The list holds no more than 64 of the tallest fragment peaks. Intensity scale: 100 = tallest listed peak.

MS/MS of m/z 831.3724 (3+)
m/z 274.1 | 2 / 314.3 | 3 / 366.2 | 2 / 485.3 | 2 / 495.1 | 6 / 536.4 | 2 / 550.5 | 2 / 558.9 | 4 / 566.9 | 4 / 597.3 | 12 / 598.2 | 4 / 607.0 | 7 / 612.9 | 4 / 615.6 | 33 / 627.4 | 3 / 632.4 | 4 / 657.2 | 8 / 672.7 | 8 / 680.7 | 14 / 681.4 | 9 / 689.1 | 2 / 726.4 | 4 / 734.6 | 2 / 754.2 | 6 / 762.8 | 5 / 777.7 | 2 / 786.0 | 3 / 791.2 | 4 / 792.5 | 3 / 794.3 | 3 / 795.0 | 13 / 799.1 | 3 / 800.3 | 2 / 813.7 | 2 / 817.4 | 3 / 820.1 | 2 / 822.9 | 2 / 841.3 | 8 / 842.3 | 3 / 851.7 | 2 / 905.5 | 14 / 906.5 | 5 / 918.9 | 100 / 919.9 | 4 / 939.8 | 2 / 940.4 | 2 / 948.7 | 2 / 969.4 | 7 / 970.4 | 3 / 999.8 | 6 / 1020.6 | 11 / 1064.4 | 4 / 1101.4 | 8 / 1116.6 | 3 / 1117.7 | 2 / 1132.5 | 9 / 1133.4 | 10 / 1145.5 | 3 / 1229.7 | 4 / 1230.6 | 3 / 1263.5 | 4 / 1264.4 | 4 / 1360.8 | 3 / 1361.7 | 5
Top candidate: [TMT6plex]-TTSSANNPNLMYQDEC[Trioxidation]DRR
Chance of being right: 85%
Lower-ranked matches: none found
Precursor error: +1.9 ppm
Explained intensity: 38%
Organism: Homo sapiens
Neutral mass: 2491.095 Da
Residues whose order the peaks leave open: T1-N7, P8-N9, C16-R19
Explained peaks:
- 597.3: y4
- 726.4: y5
- 841.3: y6
- 969.4: y7
- 485.3: y7²⁺
- 1132.5: y8
- 566.9: y8²⁺
- 1263.5: y9
- 632.4: y9²⁺
- 794.3: y12²⁺
- 905.5: b7
- 1116.6: b9
- 558.9: b9²⁺
- 1229.7: b10
- 615.6: b10²⁺
- 1360.8: b11
- 314.3: y2-NH3
- 817.4: b13-H2O²⁺
- 680.7: b11²⁺ or y10-NH3²⁺
- 598.2: y4 isotope
- 842.3: y6 isotope
- 906.5: b7 isotope
- 970.4: y7 isotope
- 1117.7: b9 isotope
- 1230.6: b10 isotope
- 1264.4: y9 isotope

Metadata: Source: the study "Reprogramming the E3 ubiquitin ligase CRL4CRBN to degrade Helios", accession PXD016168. The sample is from Homo sapiens. Conditions of this sample: run type: fraction series; strain: Jurkat; material: cells; health: T-cell acute lymphoblastic leukemia cell line; time: 4 hours; tmt channels: vehicle (DMSO) x3, ALV1 1 µM, ALV2 1 µM; fraction: 8. Digestion was done with trypsin. Setup: Orbitrap Fusion Lumos, CID. Fragment masses are of low resolution, good to about 0.5 m/z.